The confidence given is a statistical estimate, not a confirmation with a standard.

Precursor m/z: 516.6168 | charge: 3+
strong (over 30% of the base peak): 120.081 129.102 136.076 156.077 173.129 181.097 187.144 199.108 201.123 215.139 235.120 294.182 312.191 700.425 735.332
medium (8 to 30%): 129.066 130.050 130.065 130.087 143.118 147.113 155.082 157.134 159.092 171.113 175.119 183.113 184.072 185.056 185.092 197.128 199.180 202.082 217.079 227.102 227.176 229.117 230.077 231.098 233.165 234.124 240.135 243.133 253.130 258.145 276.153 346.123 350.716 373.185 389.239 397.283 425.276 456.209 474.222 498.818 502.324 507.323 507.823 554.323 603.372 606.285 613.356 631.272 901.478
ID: NFKTDEIPTLLEK
Probability: 99%
Calculated mass: 1546.8243 Da
Share of listed intensity explained: 44%
Bond coverage: 8 of 12
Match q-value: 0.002
Measured neutral mass: 1546.829 Da
Identified fragments: 120.081 [immonium F], 129.102 [y1-H2O], 130.087 [y1-NH3], 147.113 [y1], 234.124 [a2], 258.145 [y2-H2O], 276.153 [y2], 294.182 [internal IPT-H2O], 312.191 [internal IPT], 346.123 [internal TDE], 350.716 [y6^2], 373.185 [b3-NH3], 389.239 [y3], 425.276 [internal IPTL], 474.222 [internal KTDE], 502.324 [y4], 554.323 [internal PTLLE], 603.372 [y5], 606.285 [b5], 700.425 [y6], 735.332 [b6]

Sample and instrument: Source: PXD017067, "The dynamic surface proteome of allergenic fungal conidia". The study profiles surface-exposed and secreted proteins of allergenic fungal conidia by trypsin shaving, comparing the Aspergillus fumigatus surface proteome across growth temperatures and germination stages, and extends the comparison to Alternaria alternata, Penicillium rubens and Cladosporium herbarum. Recorded for this sample: organism: Alternaria alternata; material: resting conidia. Digest: trypsin. MS/MS acquired on Q Exactive.